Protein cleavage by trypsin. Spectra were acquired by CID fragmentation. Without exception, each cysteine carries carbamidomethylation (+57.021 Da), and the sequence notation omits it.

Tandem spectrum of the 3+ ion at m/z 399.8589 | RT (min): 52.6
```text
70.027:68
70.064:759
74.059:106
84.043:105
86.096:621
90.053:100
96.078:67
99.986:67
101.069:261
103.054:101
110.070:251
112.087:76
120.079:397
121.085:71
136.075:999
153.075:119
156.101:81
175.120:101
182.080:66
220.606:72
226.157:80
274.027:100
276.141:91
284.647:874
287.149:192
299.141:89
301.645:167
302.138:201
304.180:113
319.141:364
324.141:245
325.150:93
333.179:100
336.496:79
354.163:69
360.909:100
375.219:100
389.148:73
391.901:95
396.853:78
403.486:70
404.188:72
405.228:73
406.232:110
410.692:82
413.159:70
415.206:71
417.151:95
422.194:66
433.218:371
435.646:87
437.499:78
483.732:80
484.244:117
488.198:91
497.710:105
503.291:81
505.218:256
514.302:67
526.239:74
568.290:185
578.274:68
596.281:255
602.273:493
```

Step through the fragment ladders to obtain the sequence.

The precursor sits at m/z 399.8589 with charge 3+, so the neutral mass is 1196.555 Da.

y fragments, read from the C-terminus, starting with one water and one proton (19.018):
y1 182.080: +163.062 = Y
y2 319.141: +137.061 = H
y3 505.218: +186.077 = W
y4 602.273: +97.055 = P
From the last y ion up to MH+: 595.29 = an open gap

b ions, from the N-terminus, starting at a proton (1.007):
b2 304.180: +303.173 = maybe F + R; order not shown
b3 433.218: +129.038 = E
b4 596.281: +163.063 = Y

Sequence with mass gaps: (303.173 Da)EYPWHY.

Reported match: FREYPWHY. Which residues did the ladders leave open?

303.173 = FR (calculated 303.170)
Its calculated mass is 1196.540 Da, and the precursor gives 1196.555.

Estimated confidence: probable, 90%
Annotation:
70.06: Imm-P
84.04: Imm-E-H2O
110.07: Imm-H
112.09: Imm-R-NH3
120.08: Imm-F
136.08: Imm-Y
182.08: y1
287.15: b2-NH3
301.65: y4++
304.18: b2
319.14: y2
405.23: a3
415.21: b3-H2O
433.22: b3
505.22: y3
568.29: a4
578.27: b4-H2O
596.28: b4
602.27: y4